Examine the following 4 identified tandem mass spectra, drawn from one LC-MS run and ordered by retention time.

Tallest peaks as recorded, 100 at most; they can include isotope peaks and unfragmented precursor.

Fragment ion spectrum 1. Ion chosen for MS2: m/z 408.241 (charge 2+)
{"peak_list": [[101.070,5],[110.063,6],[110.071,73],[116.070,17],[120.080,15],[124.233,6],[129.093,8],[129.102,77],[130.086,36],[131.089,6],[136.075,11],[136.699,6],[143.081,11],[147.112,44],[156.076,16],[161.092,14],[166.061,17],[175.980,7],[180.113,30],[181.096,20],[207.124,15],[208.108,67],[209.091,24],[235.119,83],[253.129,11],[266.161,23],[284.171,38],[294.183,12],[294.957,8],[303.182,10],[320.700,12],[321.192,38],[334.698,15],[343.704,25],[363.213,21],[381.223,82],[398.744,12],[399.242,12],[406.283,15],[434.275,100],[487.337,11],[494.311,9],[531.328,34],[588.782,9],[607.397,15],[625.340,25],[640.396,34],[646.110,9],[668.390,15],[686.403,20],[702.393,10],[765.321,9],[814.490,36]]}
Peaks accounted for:
* 101.070 = immonium Q
* 110.071 = immonium H
* 129.102 = y(1)-H2O
* 130.086 = y(1)-NH3
* 131.089 = y(1)-NH3 iso1
* 147.112 = y(1)
* 181.096 = a(2)
* 209.091 = b(2)
* 266.161 = y(2)-H2O
* 284.171 = y(2)
* 294.183 = a(3)
* 363.213 = y(3)-H2O
* 381.223 = y(3)
* 494.311 = y(4)
* 607.397 = y(5)
Ranked matches:
  [Gln->pyro-Glu]-QPLLPHK - almost certain, 99%
PTMs: cyclisation to pyroglutamate on the N-terminus
Chemical formula: C39H62N10O9
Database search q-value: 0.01

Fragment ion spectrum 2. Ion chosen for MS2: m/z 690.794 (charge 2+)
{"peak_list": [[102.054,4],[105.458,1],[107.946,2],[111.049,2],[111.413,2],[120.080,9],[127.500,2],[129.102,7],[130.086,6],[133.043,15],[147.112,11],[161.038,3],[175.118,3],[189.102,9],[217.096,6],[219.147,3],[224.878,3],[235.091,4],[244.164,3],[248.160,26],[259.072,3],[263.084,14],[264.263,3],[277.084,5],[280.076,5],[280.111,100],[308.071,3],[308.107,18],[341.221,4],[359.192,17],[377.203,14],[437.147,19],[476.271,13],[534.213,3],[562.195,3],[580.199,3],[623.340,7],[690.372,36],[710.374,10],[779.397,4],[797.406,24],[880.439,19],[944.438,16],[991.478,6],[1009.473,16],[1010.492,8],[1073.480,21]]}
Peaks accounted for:
* 102.054 = immonium E
* 120.080 = immonium F
* 129.102 = y(1)-H2O
* 130.086 = y(1)-NH3
* 133.043 = a(1)
* 147.112 = y(1)
* 248.160 = y(2)
* 259.072 = internal-EM[Oxidation]-H2O
* 277.084 = internal-EM[Oxidation]
* 280.111 = a(2)
* 308.107 = b(2)
* 359.192 = y(3)-H2O
* 377.203 = y(3)
* 437.147 = b(3)
* 476.271 = y(4)
* 623.340 = y(5)
* 710.374 = y(6)
* 779.397 = y(7)-H2O
* 797.406 = y(7)
* 880.439 = y(8)-CH4SO
* 944.438 = y(8)
* 1073.480 = y(9)
Ranked matches:
  C[Carbamidomethyl]FEM[Oxidation]SSFVETK - almost certain, 99%
PTMs: carbamidomethylation on C1 and oxidation on M4
Chemical formula: C59H89N13O21S2
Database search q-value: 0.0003

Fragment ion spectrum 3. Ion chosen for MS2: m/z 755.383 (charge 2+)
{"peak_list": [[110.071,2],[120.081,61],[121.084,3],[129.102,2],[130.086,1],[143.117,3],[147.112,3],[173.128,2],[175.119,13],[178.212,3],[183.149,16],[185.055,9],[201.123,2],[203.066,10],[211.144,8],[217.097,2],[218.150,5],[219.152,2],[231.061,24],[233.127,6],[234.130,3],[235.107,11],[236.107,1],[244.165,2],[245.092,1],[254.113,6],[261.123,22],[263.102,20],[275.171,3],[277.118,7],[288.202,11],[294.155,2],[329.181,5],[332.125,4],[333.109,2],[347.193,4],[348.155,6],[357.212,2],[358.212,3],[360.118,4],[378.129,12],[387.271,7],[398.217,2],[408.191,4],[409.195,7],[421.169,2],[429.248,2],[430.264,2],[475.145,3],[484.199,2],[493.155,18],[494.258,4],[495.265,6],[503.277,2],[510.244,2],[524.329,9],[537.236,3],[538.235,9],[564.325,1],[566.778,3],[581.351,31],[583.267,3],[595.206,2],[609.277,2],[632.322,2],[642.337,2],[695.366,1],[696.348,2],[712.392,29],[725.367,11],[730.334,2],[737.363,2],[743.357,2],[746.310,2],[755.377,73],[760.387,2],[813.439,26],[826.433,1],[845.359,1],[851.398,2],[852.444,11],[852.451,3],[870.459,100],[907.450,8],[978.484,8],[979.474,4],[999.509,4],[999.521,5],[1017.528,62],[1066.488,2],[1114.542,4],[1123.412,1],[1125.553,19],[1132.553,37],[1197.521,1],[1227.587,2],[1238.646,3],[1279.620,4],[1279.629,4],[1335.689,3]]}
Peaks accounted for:
* 120.081 = immonium F
* 121.084 = immonium F iso1
* 129.102 = y(1)-H2O
* 130.086 = y(1)-NH3
* 147.112 = y(1)
* 254.113 = b(3)-H2O
* 275.171 = y(2)
* 357.212 = y(3)-NH3
* 503.277 = y(4)
* 632.322 = y(5)
* 743.357 = y(6)-NH3
* 755.377 = precursor²⁺
* 760.387 = y(6)
* 907.450 = y(7)
* 978.484 = y(8)
* 1125.553 = y(9)
* 1238.646 = y(10)
* 1335.689 = y(11)
Ranked matches:
  SSPIFAFQEEVQK - almost certain, 99%
PTMs: none
Chemical formula: C69H104N16O22
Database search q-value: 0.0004

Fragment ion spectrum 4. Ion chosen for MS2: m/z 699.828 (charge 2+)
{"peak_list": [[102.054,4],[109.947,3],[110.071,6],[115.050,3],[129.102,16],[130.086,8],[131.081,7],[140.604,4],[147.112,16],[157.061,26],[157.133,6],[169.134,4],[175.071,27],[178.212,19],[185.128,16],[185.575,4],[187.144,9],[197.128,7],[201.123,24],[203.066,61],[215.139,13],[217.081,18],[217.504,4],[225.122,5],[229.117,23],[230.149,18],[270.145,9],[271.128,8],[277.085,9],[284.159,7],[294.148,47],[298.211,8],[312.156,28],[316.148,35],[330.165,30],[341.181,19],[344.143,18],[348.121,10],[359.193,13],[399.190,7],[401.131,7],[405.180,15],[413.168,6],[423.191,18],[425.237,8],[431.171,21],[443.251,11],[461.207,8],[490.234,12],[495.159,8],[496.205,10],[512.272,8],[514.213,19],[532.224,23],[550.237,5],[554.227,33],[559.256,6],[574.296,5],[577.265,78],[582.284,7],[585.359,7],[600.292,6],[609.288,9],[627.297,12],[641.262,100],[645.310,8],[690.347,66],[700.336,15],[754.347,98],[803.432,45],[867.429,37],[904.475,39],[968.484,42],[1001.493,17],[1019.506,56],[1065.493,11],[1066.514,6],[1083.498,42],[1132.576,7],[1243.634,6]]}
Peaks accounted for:
* 102.054 = immonium E
* 129.102 = y(1)-H2O
* 130.086 = y(1)-NH3
* 147.112 = y(1)
* 175.071 = a(2)
* 187.144 = internal-TL-CO
* 197.128 = internal-TL-H2O
* 201.123 = internal-LS
* 203.066 = b(2)
* 215.139 = internal-TL
* 217.081 = internal-DT
* 229.117 = internal-DL
* 230.149 = y(2)-CH4SO
* 277.085 = internal-EM[Oxidation]
* 294.148 = y(2)
* 312.156 = internal-LDT-H2O
* 316.148 = b(3)
* 330.165 = internal-LDT
* 344.143 = internal-DLD
* 348.121 = internal-SME
* 359.193 = y(3)-CH4SO
* 405.180 = y(3)-H2O
* 413.168 = b(4)-H2O
* 423.191 = y(3)
* 431.171 = b(4)
* 443.251 = internal-LDTL
* 461.207 = internal-LSME
* 490.234 = y(4)-CH4SO
* 495.159 = internal-SMEM[Oxidation]
* 514.213 = b(5)-H2O
* 532.224 = b(5)
* 554.227 = y(4)
* 577.265 = y(5)-CH4SO
* 627.297 = b(6)-H2O
* 641.262 = y(5)
* 645.310 = b(6)
* 690.347 = y(6)-CH4SO
* 754.347 = y(6)
* 803.432 = y(7)-CH4SO
* 867.429 = y(7)
* 904.475 = y(8)-CH4SO
* 968.484 = y(8)
* 1019.506 = y(9)-CH4SO
* 1065.493 = y(9)-H2O
* 1083.498 = y(9)
Ranked matches:
  SDLDTLLSMEM[Oxidation]K - almost certain, 99%
PTMs: oxidation on M11
Chemical formula: C57H99N13O23S2
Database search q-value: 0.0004

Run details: Cleaved with trypsin. The instrument used was Orbitrap Fusion Lumos.